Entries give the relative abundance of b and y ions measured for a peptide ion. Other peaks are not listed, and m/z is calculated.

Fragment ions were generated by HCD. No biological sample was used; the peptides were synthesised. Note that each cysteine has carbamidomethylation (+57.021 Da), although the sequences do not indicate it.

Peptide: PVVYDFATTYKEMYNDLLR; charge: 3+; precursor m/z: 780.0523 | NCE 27
• 175.119|13.6 y_1
• 197.128|61.4 b_2
• 296.197|22.8 b_3
• 401.287|6.9 y_3
• 574.287|8.1 b_5
• 773.882|6.1 y_12(2+)
• 793.420|8.3 y_6
• 809.401|8.6 y_13(2+)
• 882.935|12.8 y_14(2+)
• 924.461|7.1 y_7
• 940.448|26.6 y_15(2+)
• 1021.980|64.1 y_16(2+)
• 1053.503|13.5 y_8
• 1071.514|100.0 y_17(2+)
• 1121.048|17.9 y_18(2+)
• 1181.598|7.4 y_9

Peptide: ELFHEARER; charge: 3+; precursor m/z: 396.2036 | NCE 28
• 175.119|7.6 y_1
• 230.635|0.5 y_3(2+)
• 243.134|2.3 b_2
• 266.154|18.1 y_4(2+)
• 304.162|1.2 y_2
• 330.675|18.0 y_5(2+)
• 390.202|100.0 b_3
• 399.204|52.1 y_6(2+)
• 442.225|0.4 b_7(2+)
• 472.738|79.6 y_7(2+)
• 506.746|1.0 b_8(2+)
• 527.261|0.5 b_4
• 529.281|8.9 y_8(2+)
• 531.300|1.6 y_4
• 656.304|0.5 b_5
• 660.342|2.1 y_5

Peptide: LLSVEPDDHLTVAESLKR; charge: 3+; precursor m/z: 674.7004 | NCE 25
• 175.119|1.9 y_1
• 227.175|20.6 b_2
• 314.207|4.6 b_3
• 413.276|0.9 b_4
• 503.330|0.9 y_4
• 542.318|1.9 b_5
• 577.338|1.2 y_10(2+)
• 610.812|0.3 b_11(2+)
• 632.373|0.5 y_5
• 634.852|2.3 y_11(2+)
• 692.365|0.8 y_12(2+)
• 703.410|1.7 y_6
• 740.891|41.0 y_13(2+)
• 802.478|1.0 y_7
• 805.413|17.5 y_14(2+)
• 854.947|14.4 y_15(2+)
• 898.463|100.0 y_16(2+)
• 903.526|2.0 y_8
• 955.005|6.9 y_17(2+)
• 1016.610|0.7 y_9
• 1153.669|1.1 y_10
• 1480.775|0.6 y_13

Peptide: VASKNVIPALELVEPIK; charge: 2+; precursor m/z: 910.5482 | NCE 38
• 147.113|32.8 y_1
• 171.113|27.6 b_2
• 258.145|10.8 b_3
• 260.197|17.1 y_2
• 357.250|100.0 y_3
• 386.240|13.2 b_4
• 405.248|1.8 b_8(2+)
• 440.766|2.6 b_9(2+)
• 486.292|31.8 y_4
• 497.308|11.8 b_10(2+)
• 500.283|65.9 b_5
• 506.308|7.1 y_9(2+)
• 561.830|2.6 b_11(2+)
• 585.361|20.7 y_5
• 599.351|38.9 b_6
• 698.445|19.3 y_6
• 712.435|23.2 b_7
• 809.488|3.0 b_8
• 827.487|8.8 y_7
• 880.525|5.4 b_9
• 940.571|5.7 y_8
• 993.609|3.3 b_10
• 1011.608|5.4 y_9
• 1108.661|97.6 y_10
• 1122.652|6.3 b_11
• 1221.745|20.0 y_11
• 1235.736|1.9 b_12
• 1320.814|7.7 y_12
• 1434.857|9.0 y_13

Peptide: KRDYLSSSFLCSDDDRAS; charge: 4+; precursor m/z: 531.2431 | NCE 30
• 106.050|36.2 y_1
• 177.087|6.0 y_2
• 333.188|15.0 y_3
• 339.638|5.0 y_6(2+)
• 448.215|29.6 y_4
• 463.169|11.9 y_8(2+)
• 469.241|37.9 b_8(2+)
• 542.775|100.0 b_9(2+)
• 563.242|43.0 y_5
• 599.317|58.4 b_10(2+)
• 676.378|7.6 b_5
• 678.269|37.0 y_6
• 765.301|76.8 y_7
• 925.332|18.4 y_8
• 1084.542|6.8 b_9

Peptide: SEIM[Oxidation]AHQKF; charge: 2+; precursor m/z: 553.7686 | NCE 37
• 166.086|11.8 y_1
• 217.082|100.0 b_2
• 294.181|16.9 y_2
• 330.166|16.6 b_3
• 389.189|3.8 y_6(2+)
• 422.240|14.3 y_3
• 445.731|7.3 y_7(2+)
• 477.201|4.2 b_4
• 559.299|22.4 y_4
• 630.336|21.5 y_5
• 685.297|3.7 b_6
• 777.371|27.0 y_6
• 813.356|2.9 b_7
• 890.455|16.0 y_7

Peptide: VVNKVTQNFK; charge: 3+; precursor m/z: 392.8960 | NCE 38
• 147.113|56.0 y_1
• 199.144|10.4 b_2
• 294.181|53.3 y_2
• 408.224|60.1 y_3
• 432.751|5.7 y_7(2+)
• 441.282|9.9 b_4
• 489.772|3.7 y_8(2+)
• 536.283|24.9 y_4
• 637.330|100.0 y_5
• 736.399|62.0 y_6
• 864.494|11.3 y_7
• 978.537|3.5 y_8

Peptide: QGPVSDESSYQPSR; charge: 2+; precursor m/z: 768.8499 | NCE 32
• 175.119|7.4 y_1
• 186.087|5.2 b_2
• 262.151|1.9 y_2
• 283.140|5.0 b_3
• 359.204|52.4 y_3
• 382.208|1.6 b_4
• 469.241|2.5 b_5
• 487.262|10.6 y_4
• 650.326|9.6 y_5
• 676.310|15.7 y_12(2+)
• 704.821|1.3 y_13(2+)
• 737.358|16.2 y_6
• 824.390|32.3 y_7
• 953.432|36.1 y_8
• 1050.438|4.2 b_10
• 1068.459|41.8 y_9
• 1155.491|100.0 y_10
• 1254.560|12.2 y_11
• 1351.612|19.4 y_12
• 1408.634|4.3 y_13

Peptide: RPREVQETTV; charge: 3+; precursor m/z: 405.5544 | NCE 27
• 118.086|42.2 y_1
• 219.134|14.8 y_2
• 254.161|1.6 b_2
• 270.156|2.2 b_4(2+)
• 319.690|5.3 b_5(2+)
• 383.720|22.6 b_6(2+)
• 448.241|55.8 b_7(2+)
• 481.251|2.8 y_8(2+)
• 498.765|69.9 b_8(2+)
• 549.289|100.0 b_9(2+)

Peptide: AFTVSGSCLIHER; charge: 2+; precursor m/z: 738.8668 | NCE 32
• 175.119|5.3 y_1
• 219.113|26.4 b_2
• 304.162|7.3 y_2
• 320.160|28.1 b_3
• 414.213|2.0 y_6(2+)
• 441.220|19.8 y_3
• 486.240|3.2 y_8(2+)
• 529.756|16.7 y_9(2+)
• 554.305|8.4 y_4
• 579.290|6.1 y_10(2+)
• 629.814|12.2 y_11(2+)
• 667.389|6.2 y_5
• 703.348|3.3 y_12(2+)
• 827.419|11.2 y_6
• 914.451|11.2 y_7
• 971.473|39.2 y_8
• 1058.505|100.0 y_9
• 1157.573|26.0 y_10
• 1258.621|21.9 y_11

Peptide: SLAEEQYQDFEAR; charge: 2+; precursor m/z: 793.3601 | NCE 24
• 175.119|10.4 y_1
• 201.123|54.0 b_2
• 246.156|28.4 y_2
• 272.160|41.5 b_3
• 375.199|23.9 y_3
• 401.203|28.5 b_4
• 464.712|1.6 y_7(2+)
• 522.267|22.7 y_4
• 528.741|4.1 y_8(2+)
• 530.246|17.9 b_5
• 593.262|9.5 y_9(2+)
• 637.294|47.8 y_5
• 657.784|7.6 y_10(2+)
• 658.304|17.2 b_6
• 693.302|36.2 y_11(2+)
• 749.844|3.7 y_12(2+)
• 765.353|71.0 y_6
• 821.368|15.4 b_7
• 928.416|100.0 y_7
• 949.426|4.5 b_8
• 1056.474|71.8 y_8
• 1064.453|4.6 b_9
• 1185.517|71.1 y_9
• 1211.521|3.9 b_10
• 1314.560|37.5 y_10
• 1340.564|3.6 b_11
• 1385.597|37.4 y_11
• 1411.601|0.8 b_12

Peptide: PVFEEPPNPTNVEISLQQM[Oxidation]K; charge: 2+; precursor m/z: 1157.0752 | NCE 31
• 147.113|3.9 y_1
• 197.128|31.0 b_2
• 294.148|12.5 y_2
• 344.197|21.4 b_3
• 422.207|7.5 y_3
• 473.239|33.1 b_4
• 550.265|8.7 y_4
• 602.282|56.3 b_5
• 663.349|7.5 y_5
• 699.335|15.1 b_6
• 702.364|2.2 y_12(2+)
• 750.381|20.9 y_6
• 796.388|2.9 b_7
• 807.911|3.8 y_14(2+)
• 856.438|100.0 y_15(2+)
• 863.466|7.7 y_7
• 910.430|12.3 b_8
• 992.508|11.1 y_8
• 1091.577|6.4 y_9
• 1205.620|3.3 y_10
• 1321.642|2.5 b_12
• 1403.720|21.2 y_12
• 1450.685|2.3 b_13
• 1517.763|4.1 y_13
• 1563.769|1.9 b_14
• 1614.816|9.5 y_14
• 1711.868|29.1 y_15

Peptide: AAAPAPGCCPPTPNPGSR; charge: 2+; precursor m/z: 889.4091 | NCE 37
• 143.081|11.4 b_2
• 175.119|6.8 y_1
• 214.119|7.6 b_3
• 311.171|12.3 b_4
• 416.225|23.8 y_4
• 461.741|15.5 y_9(2+)
• 627.321|44.4 y_6
• 698.808|28.3 y_13(2+)
• 734.327|7.4 y_14(2+)
• 825.421|22.8 y_8
• 922.474|100.0 y_9
• 1082.505|32.2 y_10
• 1299.557|16.0 y_12
• 1396.610|50.3 y_13
• 1564.699|9.3 y_15

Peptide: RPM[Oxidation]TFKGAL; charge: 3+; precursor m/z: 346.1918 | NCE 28
• 132.102|43.1 y_1
• 201.102|13.0 b_3(2+)
• 203.139|3.9 y_2
• 254.161|100.0 b_2
• 388.255|29.1 y_4
• 401.197|9.3 b_3
• 417.718|5.8 b_7(2+)
• 453.237|12.6 b_8(2+)
• 502.244|8.3 b_4
• 535.324|21.4 y_5
• 636.372|4.3 y_6
• 649.313|11.7 b_5
• 777.408|2.8 b_6